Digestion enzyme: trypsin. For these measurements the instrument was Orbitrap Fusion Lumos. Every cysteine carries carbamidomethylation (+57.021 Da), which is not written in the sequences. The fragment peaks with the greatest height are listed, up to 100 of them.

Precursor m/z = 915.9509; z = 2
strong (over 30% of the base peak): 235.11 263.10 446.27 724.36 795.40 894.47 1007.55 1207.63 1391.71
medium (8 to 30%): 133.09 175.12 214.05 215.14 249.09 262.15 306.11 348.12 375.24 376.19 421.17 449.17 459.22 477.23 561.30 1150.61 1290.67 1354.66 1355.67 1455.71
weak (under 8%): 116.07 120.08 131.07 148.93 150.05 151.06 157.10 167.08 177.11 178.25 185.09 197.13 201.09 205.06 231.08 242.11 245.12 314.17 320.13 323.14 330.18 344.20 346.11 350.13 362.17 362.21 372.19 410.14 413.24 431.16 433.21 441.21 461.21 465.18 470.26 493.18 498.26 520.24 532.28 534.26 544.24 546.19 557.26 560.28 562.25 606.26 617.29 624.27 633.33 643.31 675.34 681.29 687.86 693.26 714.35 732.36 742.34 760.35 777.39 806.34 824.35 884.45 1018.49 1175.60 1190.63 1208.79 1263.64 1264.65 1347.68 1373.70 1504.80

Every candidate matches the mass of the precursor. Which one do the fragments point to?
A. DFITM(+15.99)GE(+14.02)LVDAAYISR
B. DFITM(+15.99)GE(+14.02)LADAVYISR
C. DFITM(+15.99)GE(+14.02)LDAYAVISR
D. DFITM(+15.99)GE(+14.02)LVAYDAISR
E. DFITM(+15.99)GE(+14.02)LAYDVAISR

Option D.

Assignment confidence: 90%
Annotated peaks:
m/z 120.08: imm(F)
m/z 175.12: y1+
m/z 197.13: int(IT-H2O)
m/z 201.09: int(GE(+14.02))
m/z 205.06: int(M(+15.99)G)
m/z 215.14: int(IT)
m/z 231.08: int(TM(+15.99)-H2O)
m/z 235.11: a2+
m/z 245.12: y2-NH3+
m/z 249.09: int(TM(+15.99))
m/z 262.15: y2+
m/z 263.10: b2+
m/z 306.11: int(TM(+15.99)G)
m/z 314.17: int(GE(+14.02)L)
m/z 344.20: int(FIT-H2O)
m/z 348.12: int(M(+15.99)GE(+14.02))
m/z 350.13: int(AYD)
m/z 362.17: int(ITM(+15.99))
m/z 362.21: int(FIT)
m/z 375.24: y3+
m/z 376.19: b3+
m/z 413.24: int(GE(+14.02)LV)
m/z 421.17: int(AYDA)
m/z 446.27: y4+
m/z 449.17: int(TM(+15.99)GE(+14.02))
m/z 459.22: b4-H2O+
m/z 461.21: int(M(+15.99)GE(+14.02)L)
m/z 477.23: b4+
m/z 560.28: b5-CH4SO+
m/z 561.30: y5+
m/z 606.26: b5-H2O+
m/z 617.29: b6-CH4SO+
m/z 624.27: b5+
m/z 681.29: b6+
m/z 724.36: y6+
m/z 760.35: b7-CH4SO+
m/z 777.39: y7-H2O+
m/z 795.40: y7+
m/z 806.34: b7-H2O+
m/z 824.35: b7+
m/z 894.47: y8+
m/z 1007.55: y9+
m/z 1018.49: b9-H2O+
m/z 1150.61: y10+
m/z 1207.63: y11+
m/z 1290.67: y12-CH4SO+
m/z 1354.66: y12+
m/z 1355.67: y12+ M+1
m/z 1391.71: y13-CH4SO+
m/z 1455.71: y13+
m/z 1504.80: y14-CH4SO+